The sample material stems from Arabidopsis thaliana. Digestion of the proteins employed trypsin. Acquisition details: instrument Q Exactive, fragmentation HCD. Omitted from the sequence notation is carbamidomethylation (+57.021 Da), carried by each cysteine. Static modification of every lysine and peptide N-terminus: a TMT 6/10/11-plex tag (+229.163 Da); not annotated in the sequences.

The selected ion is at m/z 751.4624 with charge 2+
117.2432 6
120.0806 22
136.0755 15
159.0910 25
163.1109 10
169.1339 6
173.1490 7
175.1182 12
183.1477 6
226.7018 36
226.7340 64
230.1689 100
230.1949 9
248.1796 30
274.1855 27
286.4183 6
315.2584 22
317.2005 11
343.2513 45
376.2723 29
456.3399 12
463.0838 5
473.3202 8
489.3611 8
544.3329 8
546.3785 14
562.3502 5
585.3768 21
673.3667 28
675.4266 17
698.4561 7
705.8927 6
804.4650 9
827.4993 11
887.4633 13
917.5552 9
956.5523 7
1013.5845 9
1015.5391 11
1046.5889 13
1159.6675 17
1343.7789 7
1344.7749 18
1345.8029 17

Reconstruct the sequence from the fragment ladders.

Precursor at m/z 751.4624 and 2+, hence neutral mass 1500.910 Da.

y series from the C-terminal end, starting value H2O + H+ (19.018):
y1 376.2723: +357.2545 = K(+229.16)
y2 489.3611: +113.0888 = L/I
y3 546.3785: +57.0174 = G
y4 675.4266: +129.0481 = E
y5 804.4650: +129.0384 = E
y6 917.5552: +113.0902 = L/I
y7 1046.5889: +129.0337 = E
y8 1159.6675: +113.0786 = L/I
MH+ exceeds the last y ion by 342.25, corresponding to L/I with the terminal +229.16

b fragments, read from the N-terminus, starting with one proton (1.007):
b1 343.2513: +342.2440 = L/I with the terminal +229.16
b2 456.3399: +113.0886 = L/I
b3 585.3768: +129.0369 = E
b4 698.4561: +113.0793 = L/I
b5 827.4993: +129.0432 = E
b6 956.5523: +129.0530 = E
b7 1013.5845: +57.0322 = G
Last b ion to whole peptide (MH+, less water): 470.32 = a gap consistent with K(+229.16) + L/I

The matching peptide is LIELEEGLK; 1500.917 Da is its calculated mass. The steps do not tell L from I, so the letters chosen there are not shown by the ladders.

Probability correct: 99%
Fragment ions: 230.17 [intact tag]; 315.26 [a1]; 343.25 [b1]; 376.27 [y1]; 456.34 [b2]; 489.36 [y2]; 546.38 [y3]; 585.38 [b3]; 675.43 [y4]; 698.46 [b4]; 804.47 [y5]; 827.50 [b5]; 917.56 [y6]; 956.55 [b6]; 1013.58 [b7]; 1046.59 [y7]; 1159.67 [y8]